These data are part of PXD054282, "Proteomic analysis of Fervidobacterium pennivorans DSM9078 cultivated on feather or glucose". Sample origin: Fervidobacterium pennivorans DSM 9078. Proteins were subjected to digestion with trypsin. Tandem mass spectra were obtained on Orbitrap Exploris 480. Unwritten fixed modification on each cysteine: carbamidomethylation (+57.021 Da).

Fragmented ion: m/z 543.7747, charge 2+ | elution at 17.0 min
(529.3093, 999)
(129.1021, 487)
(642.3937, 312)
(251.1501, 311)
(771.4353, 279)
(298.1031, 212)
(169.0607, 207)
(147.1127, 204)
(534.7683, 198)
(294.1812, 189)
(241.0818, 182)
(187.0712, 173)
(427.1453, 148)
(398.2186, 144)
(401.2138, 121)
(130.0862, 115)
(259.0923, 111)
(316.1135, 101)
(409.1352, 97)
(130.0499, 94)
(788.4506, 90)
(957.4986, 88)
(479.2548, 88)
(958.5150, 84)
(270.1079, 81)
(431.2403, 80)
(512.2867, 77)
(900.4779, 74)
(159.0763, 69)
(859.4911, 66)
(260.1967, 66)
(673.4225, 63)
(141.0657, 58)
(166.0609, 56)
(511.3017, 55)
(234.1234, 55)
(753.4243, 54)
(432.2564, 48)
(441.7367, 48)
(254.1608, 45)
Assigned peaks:
147.1127 y1 +K
432.2564 y3 +RE
529.3093 y4 +P
642.3937 y5 +L
771.4353 y6 +E
900.4779 y7 +E
957.4986 y8 +G
479.2548 y8²⁺
187.0712 b2 +EG
316.1135 b3 +E
129.1021 y1-H2O
130.0862 y1-NH3
511.3017 y4-H2O
512.2867 y4-NH3
753.4243 y6-H2O
441.7367 y7-H2O²⁺
169.0607 b2-H2O
298.1031 b3-H2O
427.1453 b4-H2O
159.0763 a2
534.7683 prec-H2O²⁺
241.0818 int EE-H2O
254.1608 int PR
259.0923 int EE
Leading candidate: EGEELPREK (99%)
Mass error: -0.4 ppm; Cleavages seen: 7 of 8; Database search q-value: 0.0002; Protein: (E)-4-hydroxy-3-methyl-but-2-enyl pyrophosphate reductase (Ferpe_1885, H9UEJ1); Organism: Fervidobacterium pennivorans; Order not fixed by the main ion series: R7-E8